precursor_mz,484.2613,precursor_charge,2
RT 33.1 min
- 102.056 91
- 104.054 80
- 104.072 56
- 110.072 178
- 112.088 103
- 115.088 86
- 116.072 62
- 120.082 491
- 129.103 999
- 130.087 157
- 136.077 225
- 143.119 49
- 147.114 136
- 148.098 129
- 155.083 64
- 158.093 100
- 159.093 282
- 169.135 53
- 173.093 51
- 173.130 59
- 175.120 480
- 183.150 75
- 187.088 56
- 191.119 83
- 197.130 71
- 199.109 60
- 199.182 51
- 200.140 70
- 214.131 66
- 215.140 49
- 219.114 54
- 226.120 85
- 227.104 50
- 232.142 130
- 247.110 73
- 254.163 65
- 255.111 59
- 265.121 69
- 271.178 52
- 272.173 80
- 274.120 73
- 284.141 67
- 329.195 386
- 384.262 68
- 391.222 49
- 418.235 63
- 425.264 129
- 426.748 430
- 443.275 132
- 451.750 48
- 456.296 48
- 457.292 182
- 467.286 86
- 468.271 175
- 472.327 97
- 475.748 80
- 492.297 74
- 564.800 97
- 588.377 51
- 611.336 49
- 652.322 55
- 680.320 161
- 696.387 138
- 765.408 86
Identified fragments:
112.09: Imm-R-NH3
120.08: Imm-F
158.09: y1-NH3
175.12: y1
255.11: b2-NH3
271.18: y2-NH3
418.24: y7-NH3++
426.75: y7++
475.75: prec-NH3++
492.30: y4
652.32: a6
680.32: b6
696.39: y6
First choice: DRGFGFIR (high, 99%)
Chemical formula: C44H66N14O11
Calculated mass: 966.5035 Da
Mass error: +4.6 ppm
Matched intensity: 28%
Cleavages seen: 5 of 7
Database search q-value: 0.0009
Protein's organism: Homo sapiens
Measured neutral mass: 966.508 Da
Residues the ladder does not order: G3-F4, G5-F6

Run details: Species of origin: Homo sapiens. Conditions of this sample: treatment: BRG1 immunoprecipitation; extract: chromatin-bound proteins (RIME); method: Q Exactive HF, data-dependent MS2, label-free. Protease: trypsin. Fragmentation: HCD.